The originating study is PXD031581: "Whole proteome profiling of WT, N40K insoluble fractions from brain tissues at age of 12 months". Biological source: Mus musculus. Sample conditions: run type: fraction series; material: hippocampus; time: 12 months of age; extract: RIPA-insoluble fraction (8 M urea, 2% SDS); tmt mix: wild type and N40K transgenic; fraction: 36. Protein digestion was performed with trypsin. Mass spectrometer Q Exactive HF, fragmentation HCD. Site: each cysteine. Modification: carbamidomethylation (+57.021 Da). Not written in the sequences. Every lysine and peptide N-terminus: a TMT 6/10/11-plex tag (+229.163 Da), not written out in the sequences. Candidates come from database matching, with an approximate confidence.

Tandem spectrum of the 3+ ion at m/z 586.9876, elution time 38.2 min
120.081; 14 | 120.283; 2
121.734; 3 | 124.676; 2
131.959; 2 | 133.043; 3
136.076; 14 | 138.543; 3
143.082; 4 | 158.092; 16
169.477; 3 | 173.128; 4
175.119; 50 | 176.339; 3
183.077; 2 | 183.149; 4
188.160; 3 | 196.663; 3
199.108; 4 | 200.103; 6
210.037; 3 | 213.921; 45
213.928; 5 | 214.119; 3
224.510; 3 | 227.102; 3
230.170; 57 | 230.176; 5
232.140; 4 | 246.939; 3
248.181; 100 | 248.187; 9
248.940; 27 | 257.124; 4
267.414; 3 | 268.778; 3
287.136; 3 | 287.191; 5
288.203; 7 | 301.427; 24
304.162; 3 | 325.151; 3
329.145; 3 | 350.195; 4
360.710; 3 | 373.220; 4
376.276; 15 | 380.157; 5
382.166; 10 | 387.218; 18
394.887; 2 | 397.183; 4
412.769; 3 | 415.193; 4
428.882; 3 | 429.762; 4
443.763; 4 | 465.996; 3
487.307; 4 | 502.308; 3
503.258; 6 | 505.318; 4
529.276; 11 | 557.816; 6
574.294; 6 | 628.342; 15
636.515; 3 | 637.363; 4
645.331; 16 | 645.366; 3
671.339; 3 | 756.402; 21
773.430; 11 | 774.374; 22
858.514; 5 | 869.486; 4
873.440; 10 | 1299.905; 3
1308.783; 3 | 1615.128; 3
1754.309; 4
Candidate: RCVQLVEAAAQER
Assignment confidence: 99%
Modifications: only the fixed ones | Chemical formula: C70[13C]4H128N23[15N]O23S | Calculated mass: 1757.9409 Da | Precursor mass error: +0.0 ppm | Bonds covered: 9 of 12 | From protein: Myomegalin (Pde4dip, Q80YT7) | Position in protein: 374-386 | Protein's organism: Mus musculus | Precursor neutral mass: 1757.941 Da | Residues whose order the peaks leave open: R1-V3, A10-Q11
Ions assigned: 230.170 (intact tag), 175.119 (y1), 774.374 (y7), 756.402 (b4-NH3), 387.218 (b4^2), 158.092 (y1-NH3), 645.331 (y6), 628.342 (b3-NH3), 529.276 (b2-NH3), 773.430 (b4), 873.440 (y8), 574.294 (y5), 503.258 (y4), 557.816 (b7^2), 443.763 (b5^2), 869.486 (b5-NH3), 415.193 (y3-NH3), 645.366 (b3), 304.162 (y2), 287.136 (y2-NH3), 329.145 (AQE internal), 214.119 (AAA internal), 133.043 (C(cam) immonium)